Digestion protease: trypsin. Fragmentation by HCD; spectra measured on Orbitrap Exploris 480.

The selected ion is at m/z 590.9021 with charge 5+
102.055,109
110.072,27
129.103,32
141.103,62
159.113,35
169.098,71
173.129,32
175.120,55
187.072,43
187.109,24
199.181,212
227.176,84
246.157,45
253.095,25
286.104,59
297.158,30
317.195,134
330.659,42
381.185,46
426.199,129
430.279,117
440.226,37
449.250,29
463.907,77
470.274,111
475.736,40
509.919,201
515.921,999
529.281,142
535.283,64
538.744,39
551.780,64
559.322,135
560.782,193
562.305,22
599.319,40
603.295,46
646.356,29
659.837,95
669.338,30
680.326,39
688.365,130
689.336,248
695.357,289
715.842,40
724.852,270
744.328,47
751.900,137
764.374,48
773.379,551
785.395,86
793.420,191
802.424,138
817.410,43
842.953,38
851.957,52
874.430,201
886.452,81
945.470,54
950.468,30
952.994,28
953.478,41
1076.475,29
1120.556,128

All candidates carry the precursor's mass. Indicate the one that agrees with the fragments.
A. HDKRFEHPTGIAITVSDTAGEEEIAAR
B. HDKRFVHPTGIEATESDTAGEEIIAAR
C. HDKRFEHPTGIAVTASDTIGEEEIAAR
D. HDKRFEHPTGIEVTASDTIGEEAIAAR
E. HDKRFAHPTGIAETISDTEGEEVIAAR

The peptide is HDKRFEHPTGIAITVSDTAGEEEIAAR (A). b and y ions that find a matching peak: 25 for A, 6 for B, 17 for C, 11 for D and 7 for E.

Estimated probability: 99%
Assignments: 695.357 = b_12++; 724.852 = y_14++; 874.430 = y_8; 793.420 = b_14-H2O++; 802.424 = b_14++; 751.900 = b_13++; 559.322 = y_5; 317.195 = y_3; 688.365 = y_6; 430.279 = y_4; 102.055 = E immonium; 659.837 = b_11++; 463.907 = b_12+++; 535.283 = b_14+++; 175.120 = y_1; 945.470 = y_9; 851.957 = b_15++; 603.295 = b_10++; 381.185 = b_3; 246.157 = y_2; 817.410 = y_7; 475.736 = b_7++; 715.842 = y_14-H2O++; 842.953 = b_15-H2O++; 440.226 = b_11+++; 669.338 = b_18+++; 950.468 = b_7; 952.994 = b_17++; 110.072 = H immonium; 253.095 = b_2
Apparently also in the isolation window: LLPAGAEPHTWEPTPR (3+), giving 227.176 = b_2; 470.274 = y_4; 599.319 = y_5; 785.395 = y_6; 1120.556 = y_9